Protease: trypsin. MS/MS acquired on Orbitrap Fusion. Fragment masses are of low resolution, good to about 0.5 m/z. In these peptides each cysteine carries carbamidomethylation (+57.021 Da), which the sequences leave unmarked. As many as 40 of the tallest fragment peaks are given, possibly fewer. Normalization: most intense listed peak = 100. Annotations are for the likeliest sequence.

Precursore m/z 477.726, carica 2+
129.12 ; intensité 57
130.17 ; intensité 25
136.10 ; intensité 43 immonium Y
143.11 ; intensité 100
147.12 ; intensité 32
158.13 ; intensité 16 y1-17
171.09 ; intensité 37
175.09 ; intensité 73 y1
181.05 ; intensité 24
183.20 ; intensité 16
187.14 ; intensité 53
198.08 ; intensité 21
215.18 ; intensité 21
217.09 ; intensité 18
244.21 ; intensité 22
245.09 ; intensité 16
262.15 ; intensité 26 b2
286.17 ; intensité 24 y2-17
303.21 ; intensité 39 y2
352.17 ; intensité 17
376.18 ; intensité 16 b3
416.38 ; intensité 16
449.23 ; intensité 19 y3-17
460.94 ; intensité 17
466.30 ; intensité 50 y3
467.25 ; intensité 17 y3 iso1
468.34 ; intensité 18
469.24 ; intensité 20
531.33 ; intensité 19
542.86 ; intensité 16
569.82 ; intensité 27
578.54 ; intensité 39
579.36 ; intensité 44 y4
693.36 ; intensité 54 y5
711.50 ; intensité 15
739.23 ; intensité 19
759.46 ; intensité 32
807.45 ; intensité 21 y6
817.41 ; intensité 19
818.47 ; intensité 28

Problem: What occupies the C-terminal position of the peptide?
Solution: That is arginine (R).

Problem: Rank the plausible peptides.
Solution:
1. M[Oxidation]NNLYQR | 99%

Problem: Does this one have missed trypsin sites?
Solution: Count: 0.

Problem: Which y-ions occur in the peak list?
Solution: y1, y2, y3, y4, y5 and y6.